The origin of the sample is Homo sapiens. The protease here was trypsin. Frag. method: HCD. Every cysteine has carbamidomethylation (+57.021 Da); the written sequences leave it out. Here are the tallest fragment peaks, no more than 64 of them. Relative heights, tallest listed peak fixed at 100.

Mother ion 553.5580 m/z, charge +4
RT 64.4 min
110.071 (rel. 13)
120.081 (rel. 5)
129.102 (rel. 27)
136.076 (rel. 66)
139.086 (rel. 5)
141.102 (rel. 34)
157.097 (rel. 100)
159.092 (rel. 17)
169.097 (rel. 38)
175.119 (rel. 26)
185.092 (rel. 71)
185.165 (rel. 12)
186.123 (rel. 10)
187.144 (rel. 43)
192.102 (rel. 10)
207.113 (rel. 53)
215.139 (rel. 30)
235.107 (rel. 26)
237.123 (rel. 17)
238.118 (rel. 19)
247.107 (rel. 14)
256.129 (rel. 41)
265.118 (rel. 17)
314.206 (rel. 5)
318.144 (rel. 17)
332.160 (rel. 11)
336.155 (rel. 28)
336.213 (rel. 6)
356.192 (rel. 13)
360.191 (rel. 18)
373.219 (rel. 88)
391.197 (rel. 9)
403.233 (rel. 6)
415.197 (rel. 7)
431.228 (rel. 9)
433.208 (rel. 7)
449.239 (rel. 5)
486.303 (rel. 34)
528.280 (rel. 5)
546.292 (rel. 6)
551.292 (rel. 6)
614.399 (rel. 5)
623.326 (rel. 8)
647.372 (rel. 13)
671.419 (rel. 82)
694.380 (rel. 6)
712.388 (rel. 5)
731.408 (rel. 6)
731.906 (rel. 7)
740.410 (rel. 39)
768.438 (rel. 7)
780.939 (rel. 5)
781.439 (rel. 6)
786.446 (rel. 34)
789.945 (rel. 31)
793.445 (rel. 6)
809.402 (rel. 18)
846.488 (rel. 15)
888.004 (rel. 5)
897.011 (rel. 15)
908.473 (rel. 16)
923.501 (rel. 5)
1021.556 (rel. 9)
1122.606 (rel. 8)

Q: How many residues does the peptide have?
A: Peptide length = 19 residues.

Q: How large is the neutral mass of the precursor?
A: From (m/z − 1.00728) × 4 we get 2210.203 Da.

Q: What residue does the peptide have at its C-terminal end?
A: Arginine [R].

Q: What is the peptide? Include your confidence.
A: SPAYTLVWTRLHN[+0.9840]GKLPTR, near certain

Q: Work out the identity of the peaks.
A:
- 175.12: y1
- 373.22: y3
- 486.30: y4
- 614.40: y5
- 671.42: y6
- 336.21: y6++
- 786.45: y7
- 923.50: y8
- 647.37: y11++
- 740.41: y12++
- 789.95: y13++
- 846.49: y14++
- 897.01: y15++
- 185.09: b2
- 256.13: b3
- 356.19: y3-NH3
- 768.44: y7-H2O
- 731.41: y12-H2O++
- 780.94: y13-H2O++
- 781.44: y13-NH3++
- 888.00: y15-H2O++
- 238.12: b3-H2O
- 157.10: a2
- 141.10: int. PA-CO
- 169.10: int. PA
- 186.12: int. GK
- 187.14: int. TL-CO
- 207.11: int. AY-CO
- 215.14: int. TL
- 235.11: int. AY
- 237.12: int. YT-CO
- 247.11: int. YT-H2O
- 265.12: int. YT
- 314.21: int. TLV
- 318.14: int. AYT-H2O
- 332.16: int. PAY
- 336.16: int. AYT
- 433.21: int. PAYT
- 449.24: int. AYTL
- 546.29: int. PAYTL
- 110.07: immonium H
- 136.08: immonium Y
- 159.09: immonium W
- 731.91: y12-H2O++ isotope